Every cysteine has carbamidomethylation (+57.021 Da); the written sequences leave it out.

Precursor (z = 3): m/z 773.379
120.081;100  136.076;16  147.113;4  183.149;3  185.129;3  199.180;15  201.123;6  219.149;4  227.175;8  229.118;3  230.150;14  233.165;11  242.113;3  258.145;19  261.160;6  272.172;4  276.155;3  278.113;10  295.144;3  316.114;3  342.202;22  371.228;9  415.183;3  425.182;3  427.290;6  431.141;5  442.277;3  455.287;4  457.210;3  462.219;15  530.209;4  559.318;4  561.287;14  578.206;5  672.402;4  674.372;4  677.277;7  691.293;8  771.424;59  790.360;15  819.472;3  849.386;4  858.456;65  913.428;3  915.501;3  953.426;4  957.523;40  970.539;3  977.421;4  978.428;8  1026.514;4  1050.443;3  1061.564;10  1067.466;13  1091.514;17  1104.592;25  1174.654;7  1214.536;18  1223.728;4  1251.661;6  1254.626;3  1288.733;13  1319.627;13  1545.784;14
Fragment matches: 147.113 y1 | 276.155 y2 | 462.219 y4 | 561.287 y5 | 674.372 y6 | 771.424 y7 | 858.456 y8 | 957.523 y9 | 1104.592 y10 | 1251.661 y11 | 261.160 b2 | 691.293 b6 | 790.360 b7 | 953.426 b8 | 1067.466 b9 | 1214.536 b10 | 258.145 y2-H2O | 1050.443 b9-NH3 | 233.165 a2 | 278.113 internal YN | 295.144 internal FF | 316.114 internal DEA | 415.183 internal DEAV | 425.182 internal YNF | 431.141 internal DDEA | 120.081 F immonium | 136.076 Y immonium
Plausible peptides:
1. IFDDEAVYNFFVSPIVGEEK (99%)
Mods: none; Chemical formula: C109H156N22O34; Calculated monoisotopic mass: 2317.1154 Da; Intensity explained: 66%; Cleavages seen: 14 of 19; Protein: ATP synthase delta chain, chloroplastic (LOC104229705, A0A1U7X2J7); Location: 96-115; Residues the ladder does not order: I1-F2, D3-A6, G17-E18

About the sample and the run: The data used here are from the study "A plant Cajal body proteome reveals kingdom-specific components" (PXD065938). Sample organism: Nicotiana benthamiana. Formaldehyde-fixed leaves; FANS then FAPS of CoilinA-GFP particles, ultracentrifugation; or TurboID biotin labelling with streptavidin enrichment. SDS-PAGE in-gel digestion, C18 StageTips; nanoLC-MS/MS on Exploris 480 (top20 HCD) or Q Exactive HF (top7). The sample: material: leaf nuclear fractions and isolated Cajal bodies; extract: fluorescence-activated sorted nuclei and particles, crosslink reversed; method: label-free, Orbitrap Exploris 480, top20 HCD; pooled peak list. The peptides come from proteins digested with trypsin. These are deconvoluted peaks, so an ion of higher charge, the precursor included, can appear at its 1+ m/z.